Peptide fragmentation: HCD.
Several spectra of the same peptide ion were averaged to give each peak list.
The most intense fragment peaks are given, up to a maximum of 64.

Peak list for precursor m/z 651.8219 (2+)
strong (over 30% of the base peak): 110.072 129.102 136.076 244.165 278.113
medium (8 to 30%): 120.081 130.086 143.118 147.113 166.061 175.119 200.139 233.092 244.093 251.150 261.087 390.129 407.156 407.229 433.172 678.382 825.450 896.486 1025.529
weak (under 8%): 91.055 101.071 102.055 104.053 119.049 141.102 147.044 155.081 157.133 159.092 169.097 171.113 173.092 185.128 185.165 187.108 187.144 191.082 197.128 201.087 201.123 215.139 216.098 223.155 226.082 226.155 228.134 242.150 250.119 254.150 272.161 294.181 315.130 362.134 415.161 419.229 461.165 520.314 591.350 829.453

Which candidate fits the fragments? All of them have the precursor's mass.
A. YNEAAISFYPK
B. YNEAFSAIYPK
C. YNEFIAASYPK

Candidate B, YNEAFSAIYPK. For the b and y ions, the match counts are 8 for A, 11 for B and 7 for C.

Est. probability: 99%
Fragment ions: 136.076: Y immonium; 244.165: y2; 129.102: y1-H2O; 278.113: b2; 120.081: F immonium; 407.229: y3; 147.113: y1; 825.450: y7; 261.087: b2-NH3; 678.382: y6; 896.486: y8; 130.086: y1-NH3; 390.129: b3-NH3; 1025.529: y9; 244.093: int NE; 407.156: b3; 226.155: y2-H2O; 102.055: E immonium; 250.119: a2; 315.130: int NEA; 272.161: int SAI; 461.165: b4-NH3; 173.092: int EA-CO; 591.350: y5; 157.133: int AI-CO; 185.128: int AI; 254.150: int SAI-H2O; 226.082: int NE-H2O; 216.098: int NE-CO; 201.087: int EA; 520.314: y4; 419.229: int FSAI